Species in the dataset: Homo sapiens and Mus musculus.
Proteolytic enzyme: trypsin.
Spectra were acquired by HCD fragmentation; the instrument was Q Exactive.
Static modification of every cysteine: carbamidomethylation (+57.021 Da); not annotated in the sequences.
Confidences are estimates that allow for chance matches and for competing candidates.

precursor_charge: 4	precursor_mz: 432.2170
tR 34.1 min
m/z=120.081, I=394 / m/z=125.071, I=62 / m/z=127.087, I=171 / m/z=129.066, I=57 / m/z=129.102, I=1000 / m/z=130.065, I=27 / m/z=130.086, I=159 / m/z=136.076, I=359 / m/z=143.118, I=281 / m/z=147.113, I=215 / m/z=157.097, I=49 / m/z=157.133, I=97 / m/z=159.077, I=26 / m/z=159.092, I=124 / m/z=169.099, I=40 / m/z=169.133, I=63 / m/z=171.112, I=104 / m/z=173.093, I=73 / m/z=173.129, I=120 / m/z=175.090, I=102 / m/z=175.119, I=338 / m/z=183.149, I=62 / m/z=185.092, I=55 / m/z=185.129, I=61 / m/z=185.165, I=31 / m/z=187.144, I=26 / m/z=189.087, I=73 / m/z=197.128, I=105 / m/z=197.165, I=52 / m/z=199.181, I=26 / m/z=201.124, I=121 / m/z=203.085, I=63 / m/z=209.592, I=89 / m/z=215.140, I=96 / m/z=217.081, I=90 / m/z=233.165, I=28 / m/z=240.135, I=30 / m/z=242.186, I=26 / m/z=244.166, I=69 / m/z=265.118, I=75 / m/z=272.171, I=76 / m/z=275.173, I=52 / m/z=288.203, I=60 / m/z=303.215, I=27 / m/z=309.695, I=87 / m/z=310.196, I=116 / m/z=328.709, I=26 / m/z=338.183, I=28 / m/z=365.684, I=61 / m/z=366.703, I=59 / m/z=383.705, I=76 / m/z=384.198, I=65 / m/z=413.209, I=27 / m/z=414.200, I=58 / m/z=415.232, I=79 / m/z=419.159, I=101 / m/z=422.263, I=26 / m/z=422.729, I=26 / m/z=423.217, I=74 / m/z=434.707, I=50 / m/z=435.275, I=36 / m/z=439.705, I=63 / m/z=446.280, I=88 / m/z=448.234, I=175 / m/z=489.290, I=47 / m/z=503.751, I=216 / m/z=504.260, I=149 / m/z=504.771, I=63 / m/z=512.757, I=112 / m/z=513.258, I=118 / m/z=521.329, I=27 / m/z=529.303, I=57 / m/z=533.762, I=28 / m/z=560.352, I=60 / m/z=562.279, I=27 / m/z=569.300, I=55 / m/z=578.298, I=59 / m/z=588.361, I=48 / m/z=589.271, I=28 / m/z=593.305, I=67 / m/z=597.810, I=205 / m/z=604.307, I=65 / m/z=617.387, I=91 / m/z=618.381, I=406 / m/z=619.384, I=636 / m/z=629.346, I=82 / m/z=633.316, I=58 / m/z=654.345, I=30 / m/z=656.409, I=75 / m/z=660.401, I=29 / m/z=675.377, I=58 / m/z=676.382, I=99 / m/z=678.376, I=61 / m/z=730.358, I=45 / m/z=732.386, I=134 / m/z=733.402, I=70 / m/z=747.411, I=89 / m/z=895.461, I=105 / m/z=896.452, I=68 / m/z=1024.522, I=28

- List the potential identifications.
  AMDTLGIEYGDKERK
Confidence in the match: 99%

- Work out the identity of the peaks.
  [(129.102, "y1-H2O"), (136.076, "imm(Y)"), (503.751, "y8-H2O++"), (147.113, "y1"), (597.810, "y10++"), (448.234, "y7++"), (130.086, "y1-NH3"), (513.258, "y8++ iso1"), (512.757, "y8++"), (895.461, "y7"), (175.090, "a2"), (419.159, "b4"), (415.232, "y3-NH3"), (272.171, "y4-NH3++"), (203.085, "b2"), (560.352, "y4"), (366.703, "y6++"), (675.377, "y5"), (569.300, "y9++"), (654.345, "y11++"), (589.271, "b6"), (1024.522, "y8"), (303.215, "y2")]

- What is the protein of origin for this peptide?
  Guanine nucleotide-binding protein G(o) subunit alpha (GNAO1, P09471, Homo sapiens), residues 87 to 101.

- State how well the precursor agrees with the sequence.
  The computed m/z is 432.2174; the error is therefore -0.8 ppm.

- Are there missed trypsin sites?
  2; cleavage was missed after K12 and R14.